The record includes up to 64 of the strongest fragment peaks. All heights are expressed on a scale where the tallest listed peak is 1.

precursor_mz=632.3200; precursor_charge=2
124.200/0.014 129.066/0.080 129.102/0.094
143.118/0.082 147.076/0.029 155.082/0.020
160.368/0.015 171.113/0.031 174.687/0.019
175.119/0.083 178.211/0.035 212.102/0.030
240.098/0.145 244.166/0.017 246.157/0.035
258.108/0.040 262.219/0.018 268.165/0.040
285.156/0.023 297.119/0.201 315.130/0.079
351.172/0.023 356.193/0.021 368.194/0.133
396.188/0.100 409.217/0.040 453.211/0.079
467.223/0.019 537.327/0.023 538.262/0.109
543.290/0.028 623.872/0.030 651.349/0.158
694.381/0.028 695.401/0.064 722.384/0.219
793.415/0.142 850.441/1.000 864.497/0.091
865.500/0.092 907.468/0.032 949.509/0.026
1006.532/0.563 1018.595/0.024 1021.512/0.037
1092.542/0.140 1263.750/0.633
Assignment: EQGVGAAIEYAR
ID confidence: confident
Modified residues: none
Chemical formula: C54H86N16O19
Theoretical neutral mass: 1262.6255 Da
Precursor error: -0.1 ppm
Measured neutral mass: 1262.625 Da
Order not shown by the fragments: E1-Q2
Peak assignments: y8 at 850.441 | y10 at 1006.532 | y6 at 722.384 | b3-H2O at 297.119 | y5 at 651.349 | b2-H2O at 240.098 | y7 at 793.415 | y4 at 538.262 | b4-H2O at 396.188 | y1 at 175.119 | int GA at 129.066 | b5-H2O at 453.211 | b3 at 315.130 | y3 at 409.217 | b2 at 258.108 | y2 at 246.157 | y9 at 949.509 | int QGV at 285.156

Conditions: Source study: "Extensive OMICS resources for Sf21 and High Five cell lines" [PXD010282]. Species listed for the study: Spodoptera frugiperda and Trichoplusia ni. Sample conditions: strain: High Five; material: cells; extract: tryptic peptides, high pH reversed-phase prefractionated; method: MaxQuant Andromeda peak list, HCD FTMS. Enzymatic digestion was performed using trypsin. Charge deconvolution was applied to those fragments whose charge was readable.